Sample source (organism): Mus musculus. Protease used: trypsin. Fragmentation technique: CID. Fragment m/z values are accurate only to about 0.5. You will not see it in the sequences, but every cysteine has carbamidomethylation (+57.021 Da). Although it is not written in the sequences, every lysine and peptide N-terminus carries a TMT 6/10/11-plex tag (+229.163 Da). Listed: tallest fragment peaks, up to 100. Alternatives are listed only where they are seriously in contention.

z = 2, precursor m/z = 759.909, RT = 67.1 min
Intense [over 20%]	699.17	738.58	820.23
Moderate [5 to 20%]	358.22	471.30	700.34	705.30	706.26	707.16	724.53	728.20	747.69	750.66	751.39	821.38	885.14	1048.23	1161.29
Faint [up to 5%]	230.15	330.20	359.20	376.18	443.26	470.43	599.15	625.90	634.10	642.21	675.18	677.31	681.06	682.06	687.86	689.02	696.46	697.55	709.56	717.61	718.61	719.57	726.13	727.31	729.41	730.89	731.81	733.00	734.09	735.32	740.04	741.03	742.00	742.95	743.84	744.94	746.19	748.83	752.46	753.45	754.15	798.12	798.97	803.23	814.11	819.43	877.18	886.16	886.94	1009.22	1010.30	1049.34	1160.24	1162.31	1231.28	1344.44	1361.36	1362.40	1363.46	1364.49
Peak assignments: a1+ (330.20), b1+ (358.22), b2+ (471.30), b3+ (634.10), y6+ (642.21), y7-H2O+ (681.06), y7+ (699.17), y7+ iso1 (700.34), b4+ (705.30), precursor-H2O++ (750.66), b5-NH3+ (803.23), y8+ (814.11), b5+ (820.23), b5+ iso1 (821.38), b6+ (877.18), y9+ (885.14), y9+ iso1 (886.16), y10+ (1048.23), y10+ iso1 (1049.34), b9+ (1160.24), y11+ (1161.29), y11+ iso1 (1162.31), b10+ (1231.28), b11+ (1344.44)
Putative peptide: QIYADGPGEALR (prob. 99%)
PTMs: only the fixed ones | Calculated mass: 1517.8041 Da | Protein's organism: Mus musculus | Order taken from the database: P7-E9